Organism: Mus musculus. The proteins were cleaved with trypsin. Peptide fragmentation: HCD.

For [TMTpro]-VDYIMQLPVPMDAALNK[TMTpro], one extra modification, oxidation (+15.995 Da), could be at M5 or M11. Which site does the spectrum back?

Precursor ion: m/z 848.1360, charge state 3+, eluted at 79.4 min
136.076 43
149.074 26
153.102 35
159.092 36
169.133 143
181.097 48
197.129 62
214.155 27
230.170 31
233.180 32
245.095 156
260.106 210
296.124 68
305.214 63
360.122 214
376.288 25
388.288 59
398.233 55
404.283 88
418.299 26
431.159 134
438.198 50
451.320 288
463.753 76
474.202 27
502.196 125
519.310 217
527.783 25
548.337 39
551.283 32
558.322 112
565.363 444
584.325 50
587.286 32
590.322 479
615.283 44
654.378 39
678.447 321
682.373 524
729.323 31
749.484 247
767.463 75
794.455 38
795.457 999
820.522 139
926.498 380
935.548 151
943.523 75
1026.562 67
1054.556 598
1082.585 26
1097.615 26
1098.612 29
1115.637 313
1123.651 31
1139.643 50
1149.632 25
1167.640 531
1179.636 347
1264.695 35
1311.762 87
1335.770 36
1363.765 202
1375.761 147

M11 bears the modification, and the peptide is [TMTpro]-VDYIMQLPVPM[Oxidation]DAALNK[TMTpro]. Looking at y8++ at 590.322, b6 at 1054.556 and b7 at 1167.640, the match is with M11, not with M5.

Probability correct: 99%
Ions assigned:
  136.08 immonium Y
  169.13 int(PV-CO)
  197.13 int(PV)
  245.10 int(PM[Oxidation])
  260.11 int(MQ)
  305.21 intact tag
  360.12 int(PM[Oxidation]D)
  376.29 a1
  404.28 b1
  431.16 int(PM[Oxidation]DA)
  451.32 y1
  502.20 int(PM[Oxidation]DAA)
  519.31 b2
  548.34 y2-NH3
  558.32 y8-CH4SO++
  565.36 y2
  590.32 y8++
  615.28 int(PM[Oxidation]DAAL)
  654.38 a3
  678.45 y3
  682.37 b3
  749.48 y4
  767.46 a4
  795.46 b4
  820.52 y5
  926.50 b5
  935.55 y6
  1026.56 a6
  1054.56 b6
  1082.59 y7
  1115.64 y8-CH4SO
  1139.64 a7
  1149.63 b7-H2O
  1167.64 b7
  1179.64 y8
  1264.70 b8
  1311.76 y10-CH4SO
  1335.77 a9
  1363.77 b9
  1375.76 y10